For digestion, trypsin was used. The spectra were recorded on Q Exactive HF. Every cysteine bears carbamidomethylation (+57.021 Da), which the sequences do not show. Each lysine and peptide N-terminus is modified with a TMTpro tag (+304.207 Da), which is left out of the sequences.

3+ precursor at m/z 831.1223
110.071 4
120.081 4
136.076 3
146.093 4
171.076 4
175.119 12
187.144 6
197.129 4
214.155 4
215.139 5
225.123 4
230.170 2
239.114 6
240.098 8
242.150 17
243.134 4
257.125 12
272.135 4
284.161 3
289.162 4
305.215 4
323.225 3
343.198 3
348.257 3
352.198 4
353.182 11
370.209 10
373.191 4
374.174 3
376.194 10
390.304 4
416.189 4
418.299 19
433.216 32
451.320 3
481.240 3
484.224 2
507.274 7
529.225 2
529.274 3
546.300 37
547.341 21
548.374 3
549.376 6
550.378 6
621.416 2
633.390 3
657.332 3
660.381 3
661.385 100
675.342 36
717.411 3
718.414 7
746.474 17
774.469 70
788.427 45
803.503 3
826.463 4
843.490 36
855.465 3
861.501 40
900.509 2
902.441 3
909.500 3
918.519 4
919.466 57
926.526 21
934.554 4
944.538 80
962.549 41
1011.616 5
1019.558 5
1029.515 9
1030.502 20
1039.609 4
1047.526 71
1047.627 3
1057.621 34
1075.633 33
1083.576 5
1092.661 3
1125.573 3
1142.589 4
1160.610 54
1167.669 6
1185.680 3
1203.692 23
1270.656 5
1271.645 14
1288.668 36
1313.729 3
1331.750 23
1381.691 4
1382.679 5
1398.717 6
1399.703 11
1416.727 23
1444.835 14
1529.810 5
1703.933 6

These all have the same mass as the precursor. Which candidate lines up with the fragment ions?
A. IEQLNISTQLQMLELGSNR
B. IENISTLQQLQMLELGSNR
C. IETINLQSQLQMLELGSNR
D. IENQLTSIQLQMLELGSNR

The peptide is IENISTLQQLQMLELGSNR (B). The b and y ion matches total 17 for A, 24 for B, 17 for C and 18 for D.

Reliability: confident, 99%
Peaks accounted for:
- 175.12: y1
- 289.16: y2
- 376.19: y3
- 433.22: y4
- 546.30: y5
- 675.34: y6
- 788.43: y7
- 919.47: y8
- 1047.53: y9
- 1160.61: y10
- 1288.67: y11
- 1416.73: y12
- 1529.81: y13
- 418.30: b1
- 547.34: b2
- 661.39: b3
- 774.47: b4
- 861.50: b5
- 962.55: b6
- 1075.63: b7
- 1203.69: b8
- 1331.75: b9
- 1444.84: b10
- 1703.93: b12
- 272.14: y2-NH3
- 416.19: y4-NH3
- 529.27: y5-NH3
- 657.33: y6-H2O
- 902.44: y8-NH3
- 1029.52: y9-H2O
- 1030.50: y9-NH3
- 1142.59: y10-H2O
- 1270.66: y11-H2O
- 1271.65: y11-NH3
- 1398.72: y12-H2O
- 1399.70: y12-NH3
- 843.49: b5-H2O
- 944.54: b6-H2O
- 1057.62: b7-H2O
- 1185.68: b8-H2O
- 1313.73: b9-H2O
- 390.30: a1
- 633.39: a3
- 746.47: a4
- 934.55: a6
- 187.14: internal TL-CO
- 197.13: internal TL-H2O
- 214.16: internal LQ-CO
- 215.14: internal TL
- 225.12: internal LE-H2O
- 242.15: internal LQ
- 243.13: internal LE
- 257.13: internal QQ
- 343.20: internal TLQ
- 370.21: internal LQQ
- 373.19: internal LQM
- 374.17: internal MLE
- 305.22: cleaved tag